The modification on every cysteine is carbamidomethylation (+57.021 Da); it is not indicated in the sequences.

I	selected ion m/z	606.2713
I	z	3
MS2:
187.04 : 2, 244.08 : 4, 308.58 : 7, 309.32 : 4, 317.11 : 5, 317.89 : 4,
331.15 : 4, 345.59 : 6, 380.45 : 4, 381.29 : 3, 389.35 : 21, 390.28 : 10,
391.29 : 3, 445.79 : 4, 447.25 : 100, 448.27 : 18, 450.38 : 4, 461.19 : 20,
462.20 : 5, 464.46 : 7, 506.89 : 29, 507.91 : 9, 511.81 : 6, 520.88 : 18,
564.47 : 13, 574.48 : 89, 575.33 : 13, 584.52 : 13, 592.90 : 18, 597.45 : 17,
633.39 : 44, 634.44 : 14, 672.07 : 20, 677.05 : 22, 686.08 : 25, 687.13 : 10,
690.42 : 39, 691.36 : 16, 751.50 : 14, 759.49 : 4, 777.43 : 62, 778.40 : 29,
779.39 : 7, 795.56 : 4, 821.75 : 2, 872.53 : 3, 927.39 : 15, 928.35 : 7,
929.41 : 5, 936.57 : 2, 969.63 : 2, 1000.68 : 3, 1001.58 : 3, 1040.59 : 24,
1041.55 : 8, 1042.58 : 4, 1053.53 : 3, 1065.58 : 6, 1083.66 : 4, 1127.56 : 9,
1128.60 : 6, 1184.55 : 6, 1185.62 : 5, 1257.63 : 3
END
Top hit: FSPGGESYASGSEDGTIR
Probability: 0.90
Close rivals: none in contention
Formula: C76H113N21O31
Precursor mass error: +0.5 ppm
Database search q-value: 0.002
Observed mass: 1815.792 Da
Matched peaks: y3 +TIR (389.35), y6 +EDG (690.42), y7 +S (777.43), y9++ +SG (461.19), b11 (1040.59), b11++ (520.88), b12 +S (1127.56), b12++ (564.47), y7-H2O (759.49), b11-H2O++ (511.81), y6 M+1 (691.36), y7 M+1 (778.40), b11 M+1 (1041.55), b12 M+1 (1128.60)

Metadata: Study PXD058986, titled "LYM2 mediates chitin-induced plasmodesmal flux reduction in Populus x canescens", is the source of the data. Species of origin: Populus tremula x Populus alba. Digestion: trypsin. Acquisition was done on LTQ Orbitrap Velos. Fragment m/z values are accurate only to about 0.5.